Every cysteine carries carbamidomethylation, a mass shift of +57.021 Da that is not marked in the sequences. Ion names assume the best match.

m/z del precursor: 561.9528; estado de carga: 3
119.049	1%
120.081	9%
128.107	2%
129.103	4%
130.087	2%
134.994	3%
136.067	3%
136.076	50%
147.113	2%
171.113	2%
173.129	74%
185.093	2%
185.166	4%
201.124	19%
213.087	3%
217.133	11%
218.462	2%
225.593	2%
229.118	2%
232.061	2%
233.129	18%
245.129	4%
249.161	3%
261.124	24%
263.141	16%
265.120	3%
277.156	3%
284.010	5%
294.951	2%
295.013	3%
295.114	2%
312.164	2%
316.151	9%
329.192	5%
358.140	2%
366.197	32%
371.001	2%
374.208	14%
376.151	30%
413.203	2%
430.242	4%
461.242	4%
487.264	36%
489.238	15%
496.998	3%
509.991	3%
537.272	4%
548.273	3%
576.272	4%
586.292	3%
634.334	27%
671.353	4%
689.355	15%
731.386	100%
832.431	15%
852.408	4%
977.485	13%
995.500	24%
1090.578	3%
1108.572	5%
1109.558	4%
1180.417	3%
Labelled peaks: [(329.192, "y3"), (430.242, "y4"), (487.264, "y5"), (634.334, "y6"), (731.386, "y7"), (366.197, "y7 2+"), (832.431, "y8"), (995.500, "y9"), (1108.572, "y10"), (201.124, "b2"), (316.151, "b3"), (413.203, "b4"), (576.272, "b5"), (689.355, "b6"), (852.408, "b7"), (312.164, "y3-NH3"), (977.485, "y9-H2O"), (1090.578, "y10-H2O"), (173.129, "a2"), (548.273, "a5"), (185.093, "int(DP-CO)"), (213.087, "int(DP)"), (217.133, "int(PF-CO)"), (229.118, "int(ID)"), (233.129, "int(PY-CO)"), (245.129, "int(PF)"), (249.161, "int(YI-CO)"), (261.124, "int(PY)"), (265.120, "int(YT)"), (277.156, "int(YI)"), (374.208, "int(PYI)"), (376.151, "int(DPY)"), (489.238, "int(IDPY)"), (537.272, "int(PYIY)"), (120.081, "Imm-F"), (136.076, "Imm-Y")]
Possible sequences:
1) SIDPYIYTPFGTGPR (99%)
Formula: C79H114N18O23 | Share of listed intensity explained: 88% | Bond coverage: 11 of 14 | Taxon: Homo sapiens | Observed mass: 1682.837 Da | Order not fixed by the main ion series: S1-I2, G13-R15

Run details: Taxonomy: Homo sapiens. Fragmentation method: HCD.